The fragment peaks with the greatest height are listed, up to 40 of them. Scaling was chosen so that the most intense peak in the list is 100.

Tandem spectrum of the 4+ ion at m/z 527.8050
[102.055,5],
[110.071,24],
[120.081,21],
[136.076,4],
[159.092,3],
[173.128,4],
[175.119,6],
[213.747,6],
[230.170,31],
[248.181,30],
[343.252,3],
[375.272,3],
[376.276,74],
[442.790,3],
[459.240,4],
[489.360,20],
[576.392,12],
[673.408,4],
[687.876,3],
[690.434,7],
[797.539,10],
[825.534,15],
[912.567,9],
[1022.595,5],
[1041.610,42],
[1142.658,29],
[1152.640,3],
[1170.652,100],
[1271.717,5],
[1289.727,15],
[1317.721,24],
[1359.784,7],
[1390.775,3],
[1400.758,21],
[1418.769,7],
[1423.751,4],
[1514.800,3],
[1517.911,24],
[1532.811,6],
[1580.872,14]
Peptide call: [TMT6plex]-K[TMT6plex]THSEEFTNSLK[TMT6plex]
Probability: 99%
Monoisotopic mass: 2107.1882 Da
Error: +1.3 ppm
Bonds covered: 9 of 11
Protein: SH2 domain-containing protein 4A (SH2D4A, Q9H788)
Location: 115-126
Taxon: Homo sapiens
Residues the ladder does not order: K1-H3
Interpreted peaks: 102.055 [imm. E] | 110.071 [imm. H] | 120.081 [imm. F] | 230.170 [cleaved tag] | 376.276 [y1] | 489.360 [y2] | 576.392 [y3] | 673.408 [y4-NH3] | 690.434 [y4] | 797.539 [a3] | 825.534 [b3] | 912.567 [b4] | 1041.610 [b5] | 1142.658 [a6] | 1152.640 [b6-H2O] | 1170.652 [b6] | 1289.727 [a7] | 1317.721 [b7] | 1390.775 [a8] | 1400.758 [b8-H2O] | 1418.769 [b8] | 1514.800 [b9-H2O] | 1532.811 [b9]

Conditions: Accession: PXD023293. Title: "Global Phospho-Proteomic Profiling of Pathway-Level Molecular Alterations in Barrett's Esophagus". Organism(s): Homo sapiens. Conditions of this sample: material: esophageal biopsy; multiplexed: Barrett's esophagus, paired adjacent normal and non-Barrett's control biopsies. Digested with trypsin. The peptides were measured on Q Exactive HF-X. Multiply charged fragments may be listed at their singly charged m/z, since the data were charge-deconvoluted.